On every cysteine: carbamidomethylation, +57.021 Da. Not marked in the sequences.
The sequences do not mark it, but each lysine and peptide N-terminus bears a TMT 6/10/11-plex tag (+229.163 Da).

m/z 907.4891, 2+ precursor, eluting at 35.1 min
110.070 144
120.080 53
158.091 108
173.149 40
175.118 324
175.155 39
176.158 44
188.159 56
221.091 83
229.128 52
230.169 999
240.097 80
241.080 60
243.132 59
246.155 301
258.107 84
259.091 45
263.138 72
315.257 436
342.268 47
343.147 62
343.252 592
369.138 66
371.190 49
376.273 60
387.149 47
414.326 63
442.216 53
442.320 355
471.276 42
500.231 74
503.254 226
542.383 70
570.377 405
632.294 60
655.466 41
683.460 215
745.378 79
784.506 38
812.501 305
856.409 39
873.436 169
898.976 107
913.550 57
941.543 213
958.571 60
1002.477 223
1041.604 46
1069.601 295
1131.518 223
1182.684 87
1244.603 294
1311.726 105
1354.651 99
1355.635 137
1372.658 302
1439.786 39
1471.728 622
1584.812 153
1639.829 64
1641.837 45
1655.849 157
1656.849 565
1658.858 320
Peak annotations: y1-NH3 at 158.091, y1 at 175.118, y2-NH3 at 229.128, intact tag at 230.169, internal-EQ-H2O at 240.097, internal-EE-H2O at 241.080, internal-LE at 243.132, y2 at 246.155, internal-EQ at 258.107, internal-EE at 259.091, a1 at 315.257, b1 at 343.252, internal-EEQ-H2O at 369.138, internal-QLE at 371.190, internal-EEQ at 387.149, a2 at 414.326, b2 at 442.320, internal-QLEE at 500.231, y4 at 503.254, a3 at 542.383, b3 at 570.377, y5 at 632.294, a4 at 655.466, b4 at 683.460, y6 at 745.378, a5 at 784.506, b5 at 812.501, y7-NH3 at 856.409, y7 at 873.436, precursor-NH3++ at 898.976, a6 at 913.550, b6 at 941.543, y8 at 1002.477, a7 at 1041.604, b7 at 1069.601, y9 at 1131.518, b8 at 1182.684, y10 at 1244.603, b9 at 1311.726, y11-H2O at 1354.651, y11-NH3 at 1355.635, y11 at 1372.658, b10 at 1439.786, y12 at 1471.728
Matches:
1. IVQLEEQIEQEAR 0.99
Modified residues: only the fixed ones | Formula: C75[13C]4H133N20[15N]O27 | Monoisotopic mass: 1812.9784 Da | Mass error: -8.1 ppm | Intensity explained: 79% | Backbone bonds with an ion: 12 of 12 | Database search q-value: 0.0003 | Precursor neutral mass: 1812.964 Da | Order taken from the database: none

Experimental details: For digestion, trypsin was used. Peptides were fragmented with HCD.